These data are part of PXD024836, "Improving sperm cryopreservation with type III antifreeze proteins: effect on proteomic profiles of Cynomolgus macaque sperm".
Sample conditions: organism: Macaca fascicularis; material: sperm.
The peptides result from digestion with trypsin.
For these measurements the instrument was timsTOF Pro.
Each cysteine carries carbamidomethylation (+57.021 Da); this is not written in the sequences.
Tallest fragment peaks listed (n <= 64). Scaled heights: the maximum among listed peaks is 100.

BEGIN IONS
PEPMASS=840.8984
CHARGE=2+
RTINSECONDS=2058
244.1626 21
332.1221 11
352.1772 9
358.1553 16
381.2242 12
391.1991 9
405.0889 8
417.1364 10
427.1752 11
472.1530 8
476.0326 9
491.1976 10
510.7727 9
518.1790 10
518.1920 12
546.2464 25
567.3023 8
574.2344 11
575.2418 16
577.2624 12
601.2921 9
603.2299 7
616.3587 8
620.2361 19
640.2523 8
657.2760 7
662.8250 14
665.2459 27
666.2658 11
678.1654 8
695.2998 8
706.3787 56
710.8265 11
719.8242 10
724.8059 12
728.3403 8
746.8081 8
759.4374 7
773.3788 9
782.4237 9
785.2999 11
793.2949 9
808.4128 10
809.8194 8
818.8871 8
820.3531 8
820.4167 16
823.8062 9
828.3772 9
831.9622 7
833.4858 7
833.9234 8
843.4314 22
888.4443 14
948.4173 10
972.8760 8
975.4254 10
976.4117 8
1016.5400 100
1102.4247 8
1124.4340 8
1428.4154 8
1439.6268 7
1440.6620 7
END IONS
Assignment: LEDCFPVNPDLHPK
Match probability: 99%
Also possible: -
Modified residues: only the fixed ones
Calculated monoisotopic mass: 1679.7977 Da
Error: -9.2 ppm
Observed mass: 1679.782 Da
Fragment ions:
244.1626 → y2
381.2242 → y3
706.3787 → y6
820.4167 → y7
1016.5400 → y9
719.8242 → y12^2+
358.1553 → b3
518.1920 → b4
665.2459 → b5
975.4254 → b8
710.8265 → y12-H2O^2+